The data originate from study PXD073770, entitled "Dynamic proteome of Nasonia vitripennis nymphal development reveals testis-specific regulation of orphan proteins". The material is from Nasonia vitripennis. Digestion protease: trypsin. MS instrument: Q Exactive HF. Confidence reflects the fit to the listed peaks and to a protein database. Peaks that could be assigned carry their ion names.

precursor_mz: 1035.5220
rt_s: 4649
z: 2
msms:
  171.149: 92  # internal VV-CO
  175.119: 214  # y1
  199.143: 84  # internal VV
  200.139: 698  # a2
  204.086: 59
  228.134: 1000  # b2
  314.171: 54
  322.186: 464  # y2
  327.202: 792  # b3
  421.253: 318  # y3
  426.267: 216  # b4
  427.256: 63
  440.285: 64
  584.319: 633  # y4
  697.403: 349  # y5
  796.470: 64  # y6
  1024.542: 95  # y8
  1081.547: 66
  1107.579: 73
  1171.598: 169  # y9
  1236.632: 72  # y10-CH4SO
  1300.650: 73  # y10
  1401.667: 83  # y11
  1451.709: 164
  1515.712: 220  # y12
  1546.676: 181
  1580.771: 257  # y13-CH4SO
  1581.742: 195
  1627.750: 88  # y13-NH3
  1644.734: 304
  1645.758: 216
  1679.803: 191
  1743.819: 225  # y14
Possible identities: {"NIVVENTEM[Oxidation]NNVIYVFR": "very high, 99%"}
Elemental formula: C91H144N24O29S
Theoretical neutral mass: 2069.0252 Da
Precursor error: +2.1 ppm
Bond coverage: 14 of 16
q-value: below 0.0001
Neutral mass: 2069.029 Da
Likely co-fragmented peptide: DVVLVTWDGENDTTSPPVK (2+), giving 314.171 is b3 | 427.256 is b4 | 440.285 is y4 | 1645.758 is y15